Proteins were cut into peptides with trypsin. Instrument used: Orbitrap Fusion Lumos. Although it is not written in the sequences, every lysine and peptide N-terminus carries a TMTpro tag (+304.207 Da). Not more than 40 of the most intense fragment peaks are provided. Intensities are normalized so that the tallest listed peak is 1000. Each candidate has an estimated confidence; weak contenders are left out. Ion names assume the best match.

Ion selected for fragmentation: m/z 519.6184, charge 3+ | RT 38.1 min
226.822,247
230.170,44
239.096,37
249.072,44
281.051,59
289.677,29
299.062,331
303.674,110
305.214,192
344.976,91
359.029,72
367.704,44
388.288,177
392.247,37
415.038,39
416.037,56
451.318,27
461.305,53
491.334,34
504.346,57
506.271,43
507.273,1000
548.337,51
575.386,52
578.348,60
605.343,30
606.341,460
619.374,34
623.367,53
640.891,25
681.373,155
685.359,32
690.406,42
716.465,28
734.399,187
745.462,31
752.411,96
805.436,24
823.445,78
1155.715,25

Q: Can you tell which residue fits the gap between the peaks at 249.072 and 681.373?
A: Difference 432.301, in line with lysine (K) with a TMTpro tag (residue mass 432.302).

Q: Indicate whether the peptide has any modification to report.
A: Nope.

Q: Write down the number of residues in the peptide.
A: 9 amino acid residues.

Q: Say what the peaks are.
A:
249.072 → y2
305.214 → tag ion
367.704 → y4-H2O++
392.247 → b1
504.346 → internal AK
507.273 → b2
548.337 → internal KD
575.386 → internal AAK
578.348 → a3
606.341 → b3
619.374 → internal AKD
681.373 → y3
690.406 → internal AAKD
734.399 → b4
752.411 → y4
805.436 → b5
823.445 → y5

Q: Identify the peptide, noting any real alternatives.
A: SDVQAAKDD - very strong

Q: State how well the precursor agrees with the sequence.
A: Compared with the calculated m/z (519.6186), the error amounts to -0.3 ppm.

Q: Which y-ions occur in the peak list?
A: y2, y3, y4 and y5.

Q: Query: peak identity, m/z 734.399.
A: At m/z 734.399 the ion is b4, which denotes the first 4 residues (SDVQ), charge 1+.